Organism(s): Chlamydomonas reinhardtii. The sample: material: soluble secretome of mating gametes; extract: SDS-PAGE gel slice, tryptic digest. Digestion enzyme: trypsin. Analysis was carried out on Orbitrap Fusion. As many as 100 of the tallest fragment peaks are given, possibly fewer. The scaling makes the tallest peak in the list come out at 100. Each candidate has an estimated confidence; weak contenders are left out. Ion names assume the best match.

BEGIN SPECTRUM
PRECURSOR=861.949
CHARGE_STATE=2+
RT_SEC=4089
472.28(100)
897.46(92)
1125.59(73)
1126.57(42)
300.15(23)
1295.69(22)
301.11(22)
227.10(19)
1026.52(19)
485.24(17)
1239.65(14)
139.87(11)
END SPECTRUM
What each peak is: 472.28 y4; 897.46 y8; 1125.59 y10; 300.15 b3; 1295.69 y12; 301.11 internal DQG; 227.10 internal EP; 1026.52 y9; 485.24 b5
Matches:
1. LADQGIVEPEAQPEVK (prob. 0.90)
Modifications: none
Bonds covered: 7 of 15
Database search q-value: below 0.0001
Source protein: RNA helicase (CHLRE_16g676400v5, A0A2K3CVC9)
Location: 225-240
Neutral mass: 1721.883 Da